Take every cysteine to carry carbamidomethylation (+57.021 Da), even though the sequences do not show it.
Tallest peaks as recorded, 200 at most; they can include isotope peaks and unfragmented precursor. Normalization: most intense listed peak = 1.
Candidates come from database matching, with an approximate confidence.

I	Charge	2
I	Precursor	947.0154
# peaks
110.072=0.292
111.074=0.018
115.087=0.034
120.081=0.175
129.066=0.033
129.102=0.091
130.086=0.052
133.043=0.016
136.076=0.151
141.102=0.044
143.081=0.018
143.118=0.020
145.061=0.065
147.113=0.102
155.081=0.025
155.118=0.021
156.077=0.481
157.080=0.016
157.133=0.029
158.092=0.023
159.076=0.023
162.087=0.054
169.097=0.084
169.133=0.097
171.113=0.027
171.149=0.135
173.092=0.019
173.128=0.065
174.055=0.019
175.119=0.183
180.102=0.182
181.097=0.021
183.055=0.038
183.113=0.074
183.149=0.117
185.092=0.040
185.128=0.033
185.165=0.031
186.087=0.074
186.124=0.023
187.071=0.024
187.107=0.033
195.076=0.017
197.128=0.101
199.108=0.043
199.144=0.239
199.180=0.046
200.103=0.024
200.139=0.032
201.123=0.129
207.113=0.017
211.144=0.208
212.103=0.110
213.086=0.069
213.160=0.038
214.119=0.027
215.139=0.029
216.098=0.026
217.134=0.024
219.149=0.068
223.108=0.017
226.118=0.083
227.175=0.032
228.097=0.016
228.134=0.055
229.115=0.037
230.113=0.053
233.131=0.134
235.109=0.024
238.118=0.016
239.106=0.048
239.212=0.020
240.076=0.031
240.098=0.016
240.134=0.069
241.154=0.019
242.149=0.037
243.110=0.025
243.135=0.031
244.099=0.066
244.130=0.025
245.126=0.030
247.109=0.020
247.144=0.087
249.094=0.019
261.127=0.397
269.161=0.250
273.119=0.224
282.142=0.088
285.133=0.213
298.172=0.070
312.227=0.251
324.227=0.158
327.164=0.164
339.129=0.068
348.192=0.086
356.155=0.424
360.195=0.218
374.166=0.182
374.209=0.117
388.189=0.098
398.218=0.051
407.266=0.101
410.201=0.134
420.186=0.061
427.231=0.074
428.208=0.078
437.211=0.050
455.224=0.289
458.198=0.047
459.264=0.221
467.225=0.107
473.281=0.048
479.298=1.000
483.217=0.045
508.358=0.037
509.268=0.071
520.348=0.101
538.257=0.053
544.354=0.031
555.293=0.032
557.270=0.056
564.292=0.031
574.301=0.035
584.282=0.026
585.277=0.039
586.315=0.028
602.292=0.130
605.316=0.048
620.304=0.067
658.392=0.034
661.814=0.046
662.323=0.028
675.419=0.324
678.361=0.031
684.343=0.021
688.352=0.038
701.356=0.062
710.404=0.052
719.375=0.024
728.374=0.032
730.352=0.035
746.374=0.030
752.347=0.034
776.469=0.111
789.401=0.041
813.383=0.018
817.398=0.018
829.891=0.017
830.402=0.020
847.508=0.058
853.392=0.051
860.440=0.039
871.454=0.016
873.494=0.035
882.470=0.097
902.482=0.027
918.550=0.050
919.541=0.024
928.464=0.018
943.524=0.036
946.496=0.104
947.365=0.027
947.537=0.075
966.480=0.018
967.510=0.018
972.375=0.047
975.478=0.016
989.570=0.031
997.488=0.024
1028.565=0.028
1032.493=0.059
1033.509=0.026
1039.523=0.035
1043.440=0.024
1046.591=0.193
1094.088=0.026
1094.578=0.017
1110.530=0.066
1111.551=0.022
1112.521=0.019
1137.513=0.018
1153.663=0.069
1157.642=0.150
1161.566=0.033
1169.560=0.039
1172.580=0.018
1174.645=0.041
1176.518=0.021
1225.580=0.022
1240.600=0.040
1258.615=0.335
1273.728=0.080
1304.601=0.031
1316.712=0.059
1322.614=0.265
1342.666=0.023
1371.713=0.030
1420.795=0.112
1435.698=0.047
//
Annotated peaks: 156.077 [y1 +H]; 269.161 [y2 +L]; 479.298 [y4 +PL]; 675.419 [y6 +PV]; 776.469 [y7 +T]; 847.508 [y8 +A]; 918.550 [y9 +A]; 989.570 [y10 +A]; 1046.591 [y11 +G]; 1174.645 [y12 +Q]; 1273.728 [y13 +V]; 1420.795 [y14 +F]; 145.061 [b2 +SG]; 273.119 [b3 +Q]; 374.166 [b4 +T]; 620.304 [b6 +VF]; 719.375 [b7 +V]; 1157.642 [y12-NH3]; 356.155 [b4-H2O]; 455.224 [b5-H2O]; 602.292 [b6-H2O]; 701.356 [b7-H2O]; 830.402 [b8-NH3]; 245.126 [a3]; 200.103 [int GAA]; 214.119 [int AAA]; 226.118 [int AAT-H2O]; 244.130 [int AAT]; 324.227 [int PLL]; 348.192 [int TVF]; 407.266 [int PVPL]; 520.348 [int PVPLL]; 110.072 [H immonium]; 120.081 [F immonium]; 111.074 [H immonium 13C]; 157.080 [y1 13C]
Peptide call: SGQTVFVQGAAATPVPLLH (high, 99%)
Precursor mass error: +0.3 ppm | Explained intensity: 36% | Bond coverage: 15 of 18 | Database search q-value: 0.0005 | Source protein: 4-hydroxybutyrate coenzyme A transferase (LOC118270393, A0A9R0EYQ1) | Location: 61-79 | Peptide ends: one end was not made by the enzyme

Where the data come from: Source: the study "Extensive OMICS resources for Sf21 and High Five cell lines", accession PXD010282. The study's record names Spodoptera frugiperda and Trichoplusia ni. Recorded for this sample: strain: Sf21; material: cells; extract: tryptic peptides, high pH reversed-phase prefractionated; method: MaxQuant Andromeda peak list, HCD FTMS. Proteins were cut into peptides with trypsin. Fragment m/z values are singly charged equivalents where a charge could be assigned, and as recorded otherwise.